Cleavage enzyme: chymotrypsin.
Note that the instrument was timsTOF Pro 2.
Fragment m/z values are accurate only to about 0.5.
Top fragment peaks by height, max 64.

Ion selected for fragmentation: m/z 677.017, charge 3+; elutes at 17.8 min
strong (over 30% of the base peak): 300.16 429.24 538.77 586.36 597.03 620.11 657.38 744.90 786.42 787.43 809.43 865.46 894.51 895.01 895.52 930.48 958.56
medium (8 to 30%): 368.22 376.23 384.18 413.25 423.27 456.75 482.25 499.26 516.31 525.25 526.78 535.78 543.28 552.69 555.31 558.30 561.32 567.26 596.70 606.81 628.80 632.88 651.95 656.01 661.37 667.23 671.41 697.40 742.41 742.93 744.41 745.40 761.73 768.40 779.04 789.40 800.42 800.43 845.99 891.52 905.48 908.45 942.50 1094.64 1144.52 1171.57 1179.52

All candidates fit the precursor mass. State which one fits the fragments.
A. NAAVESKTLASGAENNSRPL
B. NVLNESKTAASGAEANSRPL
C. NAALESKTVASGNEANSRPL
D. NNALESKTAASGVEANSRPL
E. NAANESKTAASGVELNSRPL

The answer is D, NNALESKTAASGVEANSRPL.

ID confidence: almost certain
Fragment annotation: b3 300.16, y3-NH3 368.22, b4 413.25, b5-NH3 525.25, y5 586.36, y6 657.38, y15²⁺ 744.41, y7-H2O 768.40, y7 786.42, y7 iso1 787.43, y17²⁺ 865.46, y9 942.50, b12 1144.52, y12 1171.57